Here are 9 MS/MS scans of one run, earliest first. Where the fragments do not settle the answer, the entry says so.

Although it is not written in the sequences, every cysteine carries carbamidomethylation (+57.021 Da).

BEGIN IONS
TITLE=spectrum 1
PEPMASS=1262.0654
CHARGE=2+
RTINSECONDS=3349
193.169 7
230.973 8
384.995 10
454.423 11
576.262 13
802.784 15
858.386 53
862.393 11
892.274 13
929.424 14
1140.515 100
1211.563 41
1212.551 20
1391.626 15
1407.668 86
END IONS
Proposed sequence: GAAVADDEEEGAPVAPNAPNAAGDAKD picked at isotope +1
Assignment confidence: 60%
Measured neutral mass: 2522.116 Da (M+1 peak)
Explained peaks:
576.26: y(6)
858.39: y(9)
929.42: y(10)
1140.52: y(12)
1211.56: y(13)
1407.67: y(15)

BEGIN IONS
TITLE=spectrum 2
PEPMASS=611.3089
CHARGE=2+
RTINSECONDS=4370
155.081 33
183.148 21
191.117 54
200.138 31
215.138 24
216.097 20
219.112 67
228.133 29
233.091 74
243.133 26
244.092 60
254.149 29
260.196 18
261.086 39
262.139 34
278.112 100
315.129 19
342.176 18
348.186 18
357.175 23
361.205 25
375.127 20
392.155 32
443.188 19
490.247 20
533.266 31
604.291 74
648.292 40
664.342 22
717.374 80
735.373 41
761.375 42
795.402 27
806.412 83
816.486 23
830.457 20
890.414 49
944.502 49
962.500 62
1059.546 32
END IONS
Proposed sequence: AFIELN(deam)GQNSK
Assignment confidence: 99%
Precursor mass error: -0.4 ppm
Measured neutral mass: 1220.603 Da
Explained peaks:
191.12: a(2)
219.11: b(2)
348.19: y(3)
533.27: y(5)
648.29: y(6)
761.38: y(7)
890.41: y(8)

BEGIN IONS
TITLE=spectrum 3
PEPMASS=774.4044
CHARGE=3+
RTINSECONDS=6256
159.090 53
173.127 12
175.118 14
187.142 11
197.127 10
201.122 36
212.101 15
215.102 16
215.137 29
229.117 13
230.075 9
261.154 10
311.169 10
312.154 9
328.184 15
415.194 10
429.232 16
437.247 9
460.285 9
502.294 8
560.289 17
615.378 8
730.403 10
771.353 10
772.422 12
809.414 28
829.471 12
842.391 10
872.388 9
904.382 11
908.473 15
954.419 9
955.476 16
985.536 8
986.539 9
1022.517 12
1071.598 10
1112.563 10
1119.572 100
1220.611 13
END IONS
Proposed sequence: SIVHILDEQTAGVIAAHAESEK picked at isotope +3
Assignment confidence: 45%
Other candidates: SIVHILDEQ(deam)TAGVIAAHAESEK picked at isotope +2 15%
Measured neutral mass: 2320.191 Da (M+3 peak)
Explained peaks, taking the likeliest candidate:
173.13: a(2)
201.12: b(2)
437.25: b(4)
560.29: b(10)-NH3 2+
771.35: y(7)
842.39: y(8)
955.48: y(9)

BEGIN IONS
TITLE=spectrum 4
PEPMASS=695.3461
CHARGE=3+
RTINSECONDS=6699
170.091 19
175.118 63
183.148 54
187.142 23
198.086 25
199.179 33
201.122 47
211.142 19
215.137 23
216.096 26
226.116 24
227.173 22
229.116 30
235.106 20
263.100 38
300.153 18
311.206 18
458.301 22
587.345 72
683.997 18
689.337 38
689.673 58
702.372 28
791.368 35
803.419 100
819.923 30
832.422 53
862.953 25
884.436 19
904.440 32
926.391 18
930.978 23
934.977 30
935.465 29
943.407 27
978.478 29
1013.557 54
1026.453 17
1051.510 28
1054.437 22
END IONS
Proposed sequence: QSTETFINQPITDELAVR with a sodium ion in place of a proton (+21.982 Da); the site is not settled
Assignment confidence: 90%
Measured neutral mass: 2083.016 Da
Explained peaks:
175.12: y(1)
183.15: PI-CO internal
187.14: IT-CO internal
198.09: b(2)-H2O
211.14: PI internal
215.14: IT internal
216.10: b(2)
226.12: QP internal
458.30: y(4)
587.35: y(5)
689.34: prec-H2O 3+
689.67: prec-NH3 3+
702.37: y(6)
803.42: y(7)
884.44: y(15) 2+
943.41: b(8)
978.48: y(17) 2+
1013.56: y(9)
1054.44: b(9)-NH3

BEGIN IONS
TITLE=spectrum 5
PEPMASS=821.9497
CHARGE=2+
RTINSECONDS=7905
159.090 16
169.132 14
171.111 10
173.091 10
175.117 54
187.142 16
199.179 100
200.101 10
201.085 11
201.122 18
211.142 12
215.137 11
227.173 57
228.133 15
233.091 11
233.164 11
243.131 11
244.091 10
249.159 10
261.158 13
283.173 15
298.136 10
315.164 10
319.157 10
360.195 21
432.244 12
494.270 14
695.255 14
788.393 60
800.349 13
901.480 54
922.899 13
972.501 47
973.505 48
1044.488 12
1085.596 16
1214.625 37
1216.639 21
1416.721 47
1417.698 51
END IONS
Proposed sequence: VAGSLEIALAALNEDR picked at isotope +1
Assignment confidence: 99%
Measured neutral mass: 1641.885 Da (M+1 peak)
Explained peaks:
171.11: b(2)
175.12: y(1)
228.13: b(3)
315.16: b(4)
788.39: y(7)
901.48: y(8)
972.50: y(9)
973.51: y(9) M+1
1085.60: y(10)
1214.63: y(11)

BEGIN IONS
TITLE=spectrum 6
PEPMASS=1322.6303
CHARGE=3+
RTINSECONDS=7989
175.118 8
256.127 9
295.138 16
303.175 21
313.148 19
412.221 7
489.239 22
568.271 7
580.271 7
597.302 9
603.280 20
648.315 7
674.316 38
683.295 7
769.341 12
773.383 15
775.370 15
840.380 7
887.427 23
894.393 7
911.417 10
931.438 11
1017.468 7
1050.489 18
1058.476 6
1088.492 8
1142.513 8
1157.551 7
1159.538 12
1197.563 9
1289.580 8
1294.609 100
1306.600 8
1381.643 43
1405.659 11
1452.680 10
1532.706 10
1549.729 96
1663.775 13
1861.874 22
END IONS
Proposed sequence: not identified
Measured neutral mass: 3964.869 Da

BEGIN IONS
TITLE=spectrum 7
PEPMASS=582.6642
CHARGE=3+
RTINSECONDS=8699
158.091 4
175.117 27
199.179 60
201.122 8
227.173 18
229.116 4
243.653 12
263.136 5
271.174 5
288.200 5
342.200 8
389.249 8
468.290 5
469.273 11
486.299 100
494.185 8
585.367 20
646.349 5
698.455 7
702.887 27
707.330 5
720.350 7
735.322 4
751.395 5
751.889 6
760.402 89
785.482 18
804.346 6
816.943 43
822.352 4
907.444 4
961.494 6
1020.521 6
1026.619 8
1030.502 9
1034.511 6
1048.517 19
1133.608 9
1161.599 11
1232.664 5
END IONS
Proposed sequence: ILDLQDLQSLVPTLR + a sodium ion in place of a proton (+21.982 Da) (site open)
Assignment confidence: 90%
Measured neutral mass: 1744.971 Da
Explained peaks:
158.09: y(1)-NH3
175.12: y(1)
199.18: a(2)
201.12: SL internal
227.17: b(2)
229.12: LD internal
243.65: y(4) 2+
271.17: y(2)-NH3
288.20: y(2)
342.20: b(3)
389.25: y(3)
468.29: y(4)-H2O
469.27: y(4)-NH3
486.30: y(4)
494.19: DLQD(na) internal
585.37: y(5)
646.35: y(11) 2+
698.46: y(6)
702.89: y(12) 2+
720.35: b(6)
751.40: y(13)-H2O 2+
751.89: y(13)-NH3 2+
760.40: y(13) 2+
785.48: y(7)
816.94: y(14) 2+
961.49: b(8)
1020.52: a(9)
1026.62: y(9)
1030.50: b(9)-H2O
1048.52: b(9)
1133.61: a(10)
1161.60: b(10)

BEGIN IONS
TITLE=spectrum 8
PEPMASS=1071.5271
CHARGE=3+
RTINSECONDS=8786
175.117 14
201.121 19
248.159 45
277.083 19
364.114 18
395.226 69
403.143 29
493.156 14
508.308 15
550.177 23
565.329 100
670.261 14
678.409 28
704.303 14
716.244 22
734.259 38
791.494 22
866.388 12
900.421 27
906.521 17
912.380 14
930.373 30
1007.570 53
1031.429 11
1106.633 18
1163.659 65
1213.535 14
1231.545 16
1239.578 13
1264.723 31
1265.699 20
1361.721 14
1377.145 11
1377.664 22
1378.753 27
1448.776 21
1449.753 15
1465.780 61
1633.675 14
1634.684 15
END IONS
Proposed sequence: TDM(ox)EGPSPVTSLSAEDISNTGVTDLIGLFTK picked at isotope +1
Assignment confidence: 99%
Measured neutral mass: 3211.559 Da (M+1 peak)
Explained peaks:
201.12: VT internal
248.16: y(2)
277.08: M(ox)E internal
364.11: b(3)
395.23: y(3)
403.14: SAED internal
493.16: b(4)
508.31: y(4)
550.18: b(5)
565.33: y(5)
670.26: b(7)-CH4SO
678.41: y(6)
716.24: b(7)-H2O
734.26: b(7)
791.49: y(7)
866.39: b(9)-CH4SO
906.52: y(8)
912.38: b(9)-H2O
930.37: b(9)
1007.57: y(9)
1031.43: b(10)
1106.63: y(10)
1163.66: y(11)
1213.54: b(12)-H2O
1231.55: b(12)
1361.72: y(13)-NH3
1378.75: y(13)
1465.78: y(14)
1633.68: b(16)
1634.68: b(16) M+1

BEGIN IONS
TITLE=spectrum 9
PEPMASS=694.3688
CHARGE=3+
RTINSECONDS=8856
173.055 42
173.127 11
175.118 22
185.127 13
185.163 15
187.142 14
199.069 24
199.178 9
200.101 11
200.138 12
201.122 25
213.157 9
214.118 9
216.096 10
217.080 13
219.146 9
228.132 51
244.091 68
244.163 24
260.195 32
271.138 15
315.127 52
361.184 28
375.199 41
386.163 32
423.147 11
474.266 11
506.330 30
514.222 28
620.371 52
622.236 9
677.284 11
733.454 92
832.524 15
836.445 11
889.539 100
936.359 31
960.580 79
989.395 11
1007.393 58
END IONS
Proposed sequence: DGAAAQYGSDAIAGVLNFVLK picked at isotope +1
Assignment confidence: 90%
Measured neutral mass: 2080.085 Da (M+1 peak)
Explained peaks:
173.06: b(2)
185.13: AI internal
185.16: VL-CO internal
200.10: AQ internal
200.14: LN-CO internal
213.16: VL internal
214.12: AAA internal
216.10: a(3)
228.13: LN internal
244.09: b(3)
260.20: y(2)
271.14: AAQ internal
315.13: b(4)
361.18: NFV internal
375.20: LNF internal
386.16: b(5)
423.15: YGSD internal
474.27: VLNF internal
506.33: y(4)
514.22: b(6)
620.37: y(5)
677.28: b(7)
733.45: y(6)
832.52: y(7)
889.54: y(8)
936.36: b(10)
960.58: y(9)
989.40: b(11)-H2O
1007.39: b(11)

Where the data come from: The protease here was trypsin. Tandem mass spectra were obtained on Q Exactive by means of HCD fragmentation.